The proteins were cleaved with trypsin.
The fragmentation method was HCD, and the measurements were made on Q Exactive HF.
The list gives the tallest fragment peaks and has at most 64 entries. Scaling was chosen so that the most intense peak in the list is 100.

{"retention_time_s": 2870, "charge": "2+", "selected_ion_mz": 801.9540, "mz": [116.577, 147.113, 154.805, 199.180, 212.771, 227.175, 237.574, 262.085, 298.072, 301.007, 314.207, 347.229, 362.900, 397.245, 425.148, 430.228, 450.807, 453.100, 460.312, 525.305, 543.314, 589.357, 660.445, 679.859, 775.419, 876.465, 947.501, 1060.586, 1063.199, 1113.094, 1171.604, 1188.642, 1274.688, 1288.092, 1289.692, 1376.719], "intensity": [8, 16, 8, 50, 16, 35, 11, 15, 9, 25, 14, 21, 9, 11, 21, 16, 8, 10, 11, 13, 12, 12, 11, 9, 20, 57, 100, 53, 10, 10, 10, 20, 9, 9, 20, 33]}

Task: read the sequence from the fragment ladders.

The precursor m/z of 801.9540 at charge 2+ translates to a neutral mass of 1601.893 Da.

Reading the y ions from the C-terminus, with water plus a proton (19.018) as the start:
y1 147.113: +128.095 = K
y? 347.229: +200.116 = maybe L/I + S, or T + V; order not shown
y? 460.312: +113.083 = L/I
y? 589.357: +129.045 = E
y? 775.419: +186.062 = maybe W, or A + D, or E + G; order not shown
y? 876.465: +101.046 = T
y? 947.501: +71.036 = A
y? 1060.586: +113.085 = L/I
y? 1188.642: +128.056 = Q
y? 1289.692: +101.050 = T
y? 1376.719: +87.027 = S
MH+ minus the last y ion: 226.18 = possibly L/I + L/I

From a start of one proton (1.007), the b ions read from the N-terminal end:
b2 227.175: +226.168 = possibly L/I + L/I
b3 314.207: +87.032 = S
b5 543.314: +229.107 = maybe Q + T; order not shown

Partial sequence: [gap 226.168]STQLAT[gap 186.062]EL[gap 200.116]K. Any L could be I.

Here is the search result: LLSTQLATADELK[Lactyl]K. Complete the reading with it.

Gap 226.168 -> LL (226.168)
Gap 186.062 -> AD (186.064)
Gap 200.116 -> K[Lactyl] (200.116)
The peptide's calculated mass is 1601.888 Da.

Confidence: 0.90
Explained peaks: 947.501 = y8 | 876.465 = y7 | 1060.586 = y9 | 199.180 = a2 | 227.175 = b2 | 1376.719 = y12 | 347.229 = y2 | 1188.642 = y10 | 775.419 = y6 | 1289.692 = y11 | 430.228 = y7-NH3^2 | 147.113 = y1 | 314.207 = b3 | 525.305 = b5-H2O | 543.314 = b5 | 589.357 = y4 | 397.245 = b4-H2O | 460.312 = y3 | 679.859 = y12-H2O^2